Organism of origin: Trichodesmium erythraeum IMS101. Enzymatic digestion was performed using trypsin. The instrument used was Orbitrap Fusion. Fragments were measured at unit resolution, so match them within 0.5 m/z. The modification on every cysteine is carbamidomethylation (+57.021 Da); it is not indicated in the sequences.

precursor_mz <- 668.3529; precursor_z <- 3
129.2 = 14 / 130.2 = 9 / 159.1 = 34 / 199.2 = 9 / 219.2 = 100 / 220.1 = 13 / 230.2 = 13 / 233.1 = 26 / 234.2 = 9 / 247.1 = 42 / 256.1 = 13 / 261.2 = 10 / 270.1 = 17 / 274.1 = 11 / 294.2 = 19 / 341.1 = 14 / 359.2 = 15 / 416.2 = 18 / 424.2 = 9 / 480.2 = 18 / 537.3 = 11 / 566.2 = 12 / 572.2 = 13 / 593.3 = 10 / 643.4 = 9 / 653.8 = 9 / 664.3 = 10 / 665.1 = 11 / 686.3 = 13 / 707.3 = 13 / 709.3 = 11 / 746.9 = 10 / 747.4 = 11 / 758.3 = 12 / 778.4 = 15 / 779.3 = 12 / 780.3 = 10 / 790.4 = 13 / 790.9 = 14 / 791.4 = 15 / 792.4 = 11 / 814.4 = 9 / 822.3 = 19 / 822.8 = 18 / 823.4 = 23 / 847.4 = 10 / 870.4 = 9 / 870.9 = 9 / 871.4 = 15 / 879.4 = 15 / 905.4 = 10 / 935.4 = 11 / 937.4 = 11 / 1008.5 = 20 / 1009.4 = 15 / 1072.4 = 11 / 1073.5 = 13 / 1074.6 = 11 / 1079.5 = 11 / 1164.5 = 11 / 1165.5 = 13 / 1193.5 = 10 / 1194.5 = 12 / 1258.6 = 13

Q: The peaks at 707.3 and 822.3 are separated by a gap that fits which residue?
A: Peak-to-peak difference 115.0; matches aspartate (D), residue mass 115.0.

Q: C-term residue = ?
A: It is lysine (K).

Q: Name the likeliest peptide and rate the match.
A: VFISSVINAHIDQVWM[Oxidation]K
Confidence: near certain
Close rivals: n/a

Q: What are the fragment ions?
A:
219.2: a2
247.1: b2
159.1: imm. W
822.3: y6
294.2: y2
822.8: y14^2
480.2: y3
879.4: y15^2
707.3: y5
572.2: y9^2
686.3: y11^2
1072.4: y8
935.4: y7

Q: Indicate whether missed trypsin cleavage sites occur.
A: There are none.

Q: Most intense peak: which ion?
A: m/z 219.2 is assigned as a2, that is, the first 2 residues (VF), charge 1+, minus CO.

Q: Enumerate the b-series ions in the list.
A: b2.

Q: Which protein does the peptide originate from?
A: Polyketide cyclase/dehydrase (Tery_4407, Q10WH9), residues 4 to 20.